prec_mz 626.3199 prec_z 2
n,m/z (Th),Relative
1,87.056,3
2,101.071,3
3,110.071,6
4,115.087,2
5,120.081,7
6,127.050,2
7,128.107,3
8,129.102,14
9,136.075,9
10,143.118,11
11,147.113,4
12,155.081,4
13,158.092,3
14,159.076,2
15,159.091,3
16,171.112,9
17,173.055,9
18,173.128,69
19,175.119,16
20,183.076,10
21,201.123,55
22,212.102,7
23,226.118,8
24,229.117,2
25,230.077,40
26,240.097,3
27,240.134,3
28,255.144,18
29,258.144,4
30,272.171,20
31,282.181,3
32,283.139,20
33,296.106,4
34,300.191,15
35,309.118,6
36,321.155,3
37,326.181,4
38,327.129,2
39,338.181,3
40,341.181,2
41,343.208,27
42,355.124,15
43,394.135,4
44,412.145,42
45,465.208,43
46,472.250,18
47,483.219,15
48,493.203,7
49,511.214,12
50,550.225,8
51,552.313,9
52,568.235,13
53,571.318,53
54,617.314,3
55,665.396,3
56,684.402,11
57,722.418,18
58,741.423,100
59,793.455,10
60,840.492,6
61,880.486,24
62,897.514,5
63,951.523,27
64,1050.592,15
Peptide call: [Gln->pyro-Glu]-QAGDGVGIVEAPR, probability 99%
PTMs: cyclisation to pyroglutamate on the N-terminus; Elemental formula: C53H86N16O19; Monoisotopic mass: 1250.6255 Da; Explained intensity: 58%; Cleavages seen: 11 of 12; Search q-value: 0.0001; Source protein: F420-non-reducing hydrogenase subunit A (mvhA, Q50783); Position in protein: 363-375; Protein's organism: Methanothermobacter thermautotrophicus; Precursor neutral mass: 1250.625 Da; Order not shown by the fragments: Q1-A2
Annotation: {"101.071": "Imm-Q", "143.118": "GI-28 internal", "155.081": "a2", "158.092": "y1-17", "171.112": "GI internal", "173.055": "GD internal", "175.119": "y1", "183.076": "b2", "212.102": "a3", "229.117": "VE internal", "230.077": "GDG internal", "240.097": "b3", "255.144": "y2-17", "272.171": "y2", "326.181": "y3-17", "327.129": "a4", "343.208": "y3", "355.124": "b4", "394.135": "b5-18", "412.145": "b5", "472.250": "y4", "483.219": "a6", "493.203": "b6-18", "511.214": "b6", "550.225": "b7-18", "568.235": "b7", "571.318": "y5", "617.314": "prec-18^2+", "684.402": "y6", "741.423": "y7", "840.492": "y8", "880.486": "y9-17", "897.514": "y9"}
Further peaks fit a co-eluting peptide: SIVASAGITLYR, 2+, precursor 625.86. Ions: b2 201.123, b3 300.191, y2 338.181, y4 552.313, y5 665.396, y6 722.418, y7 793.455, y9 951.523, y10 1050.592

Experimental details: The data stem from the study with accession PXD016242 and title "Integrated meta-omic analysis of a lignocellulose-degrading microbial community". Peptides were produced with trypsin as the protease. Precursors were fragmented using HCD; instrument: Q Exactive.